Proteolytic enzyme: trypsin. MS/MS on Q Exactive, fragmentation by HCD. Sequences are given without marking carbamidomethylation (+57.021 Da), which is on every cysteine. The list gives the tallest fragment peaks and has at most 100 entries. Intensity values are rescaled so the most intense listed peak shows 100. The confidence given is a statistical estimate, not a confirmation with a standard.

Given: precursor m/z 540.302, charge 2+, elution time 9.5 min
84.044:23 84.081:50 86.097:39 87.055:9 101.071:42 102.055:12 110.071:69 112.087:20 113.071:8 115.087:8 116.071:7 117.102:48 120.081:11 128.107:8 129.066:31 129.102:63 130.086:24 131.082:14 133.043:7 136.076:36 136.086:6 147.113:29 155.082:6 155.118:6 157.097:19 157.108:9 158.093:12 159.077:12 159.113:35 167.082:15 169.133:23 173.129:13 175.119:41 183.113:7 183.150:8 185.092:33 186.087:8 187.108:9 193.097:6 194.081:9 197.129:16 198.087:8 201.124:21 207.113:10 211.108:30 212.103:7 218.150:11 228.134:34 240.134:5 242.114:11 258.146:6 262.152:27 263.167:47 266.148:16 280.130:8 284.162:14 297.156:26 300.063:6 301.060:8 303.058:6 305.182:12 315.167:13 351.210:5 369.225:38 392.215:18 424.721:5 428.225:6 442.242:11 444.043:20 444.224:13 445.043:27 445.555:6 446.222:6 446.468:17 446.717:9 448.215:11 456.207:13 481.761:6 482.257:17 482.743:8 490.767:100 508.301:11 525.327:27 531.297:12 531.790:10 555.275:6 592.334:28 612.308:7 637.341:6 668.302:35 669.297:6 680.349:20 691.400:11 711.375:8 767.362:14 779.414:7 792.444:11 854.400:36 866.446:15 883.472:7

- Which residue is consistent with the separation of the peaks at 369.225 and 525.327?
  The gap equals 156.102 and corresponds to arginine (R), which has a residue mass of 156.101.

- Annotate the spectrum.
  immonium R-NH3 112.087, y1-H2O 157.108, y1-NH3 158.093, a2 169.133, y1 175.119, b2 197.129, b3-H2O 266.148, b3 284.162, y3 369.225, VGDR internal 428.225, y8++ 442.242, PSVGD internal 456.207, y9-H2O++ 481.761, y9-NH3++ 482.257, y9++ 490.767, y4-NH3 508.301, y4 525.327, prec-H2O++ 531.297, prec-NH3++ 531.790, b6 555.275, PSVGDR internal 612.308, y6-NH3 680.349, b7 711.375, y7-NH3 779.414, y8-NH3 866.446, y8 883.472

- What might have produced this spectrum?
  VPSVGDRPPR
Assignment confidence: confident
Other possibilities: -

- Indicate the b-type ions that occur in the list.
  b2, b3, b6 and b7.

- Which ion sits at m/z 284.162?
  You are looking at b3 at m/z 284.162, which corresponds to the first 3 residues (VPS), charge 1+.

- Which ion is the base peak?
  The peak at m/z 490.767 is assigned to y9++, which represents the last 9 residues (PSVGDRPPR), charge 2+.